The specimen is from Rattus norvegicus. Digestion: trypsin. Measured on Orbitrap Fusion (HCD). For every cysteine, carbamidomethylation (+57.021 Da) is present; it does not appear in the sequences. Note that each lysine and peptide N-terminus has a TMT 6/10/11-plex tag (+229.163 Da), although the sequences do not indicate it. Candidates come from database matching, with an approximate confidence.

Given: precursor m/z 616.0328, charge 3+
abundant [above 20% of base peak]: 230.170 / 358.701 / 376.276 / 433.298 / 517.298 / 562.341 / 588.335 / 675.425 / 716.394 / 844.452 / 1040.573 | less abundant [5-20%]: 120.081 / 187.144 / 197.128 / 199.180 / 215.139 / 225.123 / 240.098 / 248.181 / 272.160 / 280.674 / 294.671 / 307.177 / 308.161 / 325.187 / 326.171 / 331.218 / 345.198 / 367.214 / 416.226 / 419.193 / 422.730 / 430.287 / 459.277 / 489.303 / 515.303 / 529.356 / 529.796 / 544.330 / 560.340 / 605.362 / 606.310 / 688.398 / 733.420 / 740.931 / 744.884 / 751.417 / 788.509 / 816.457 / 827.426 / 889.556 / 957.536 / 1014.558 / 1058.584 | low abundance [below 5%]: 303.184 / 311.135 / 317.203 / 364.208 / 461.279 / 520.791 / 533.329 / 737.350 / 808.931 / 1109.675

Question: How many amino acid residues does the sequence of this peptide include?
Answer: 12 residues.

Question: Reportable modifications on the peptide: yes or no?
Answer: The answer is no.

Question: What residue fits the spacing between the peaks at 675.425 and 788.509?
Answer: A gap of 113.084 fits leucine or isoleucine (L/I), residue mass 113.084.

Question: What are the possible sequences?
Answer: TWAQQLTLLEGK
Confidence in the match: 0.99
Competing matches: none close

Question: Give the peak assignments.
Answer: 376.28 -> y1, 433.30 -> y2, 562.34 -> y3, 675.43 -> y4, 788.51 -> y5, 889.56 -> y6, 331.22 -> b1, 517.30 -> b2, 588.34 -> b3, 716.39 -> b4, 844.45 -> b5, 957.54 -> b6, 1058.58 -> b7, 544.33 -> y3-H2O, 827.43 -> b5-NH3, 1040.57 -> b7-H2O, 489.30 -> a2, 560.34 -> a3, 688.40 -> a4, 816.46 -> a5, 187.14 -> internal LT-CO, 197.13 -> internal LT-H2O, 215.14 -> internal LT, 230.17 -> whole tag

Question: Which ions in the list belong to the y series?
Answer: y1, y2, y3, y4, y5 and y6.

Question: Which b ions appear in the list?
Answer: b1, b2, b3, b4, b5, b6 and b7.